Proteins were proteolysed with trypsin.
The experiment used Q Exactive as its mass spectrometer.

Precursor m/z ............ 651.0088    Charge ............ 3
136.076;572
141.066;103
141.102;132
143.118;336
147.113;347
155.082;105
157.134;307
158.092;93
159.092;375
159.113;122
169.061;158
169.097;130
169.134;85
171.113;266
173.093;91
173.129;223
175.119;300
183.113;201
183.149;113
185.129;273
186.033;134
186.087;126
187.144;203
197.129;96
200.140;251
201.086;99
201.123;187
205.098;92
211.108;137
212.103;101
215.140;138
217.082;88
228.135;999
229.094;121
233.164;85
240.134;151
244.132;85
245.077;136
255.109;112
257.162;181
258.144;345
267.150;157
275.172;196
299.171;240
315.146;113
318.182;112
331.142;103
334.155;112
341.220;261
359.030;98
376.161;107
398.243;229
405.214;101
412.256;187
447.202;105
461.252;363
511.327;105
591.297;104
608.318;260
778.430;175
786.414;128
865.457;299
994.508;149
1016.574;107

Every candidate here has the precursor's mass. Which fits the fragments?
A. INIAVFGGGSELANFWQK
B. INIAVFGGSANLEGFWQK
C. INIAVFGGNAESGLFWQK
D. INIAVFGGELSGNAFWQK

C, INIAVFGGNAESGLFWQK.

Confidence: confident, 99%
Annotation: y1 147.113, immonium W 159.092, a2 200.140, b2-NH3 211.108, b2 228.135, int GGN 229.094, y2-H2O 257.162, y2-NH3 258.144, y2 275.172, int NIA 299.171, int AVF 318.182, b3 341.220, int FGGN 376.161, int NIAV 398.243, int SGLF 405.214, b4 412.256, y3 461.252, b5 511.327, y4-NH3 591.297, y4 608.318, y6 778.430, y7 865.457, y8 994.508